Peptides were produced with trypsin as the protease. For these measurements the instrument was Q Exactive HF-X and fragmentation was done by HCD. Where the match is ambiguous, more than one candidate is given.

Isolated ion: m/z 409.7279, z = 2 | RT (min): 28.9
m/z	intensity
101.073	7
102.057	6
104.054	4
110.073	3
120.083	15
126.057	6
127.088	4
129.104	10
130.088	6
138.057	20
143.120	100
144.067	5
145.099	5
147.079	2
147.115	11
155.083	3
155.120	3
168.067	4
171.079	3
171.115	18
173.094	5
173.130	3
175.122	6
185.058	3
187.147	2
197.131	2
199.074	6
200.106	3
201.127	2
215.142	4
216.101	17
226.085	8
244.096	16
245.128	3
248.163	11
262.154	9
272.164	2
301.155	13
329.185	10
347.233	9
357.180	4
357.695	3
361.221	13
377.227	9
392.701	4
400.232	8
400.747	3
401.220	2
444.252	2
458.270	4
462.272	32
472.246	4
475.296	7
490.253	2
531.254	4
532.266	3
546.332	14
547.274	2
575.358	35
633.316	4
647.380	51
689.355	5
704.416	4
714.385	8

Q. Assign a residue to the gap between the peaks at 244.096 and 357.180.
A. Taking the difference yields 113.084, in agreement with leucine or isoleucine (L/I), residue mass 113.084.

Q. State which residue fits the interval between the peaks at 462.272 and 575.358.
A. The gap equals 113.086 and corresponds to leucine or isoleucine (L/I), which has a residue mass of 113.084.

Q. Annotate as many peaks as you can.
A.
mz,ion
102.057,imm E
175.122,y1
216.101,a2
226.085,b2-H2O
244.096,b2
245.128,y2-NH3
262.154,y2
329.185,a3
357.180,b3
361.221,y3
462.272,y4
575.358,y5

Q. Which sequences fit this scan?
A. NELTVSR
How sure: very high, 98%
Alternative assignments: nothing close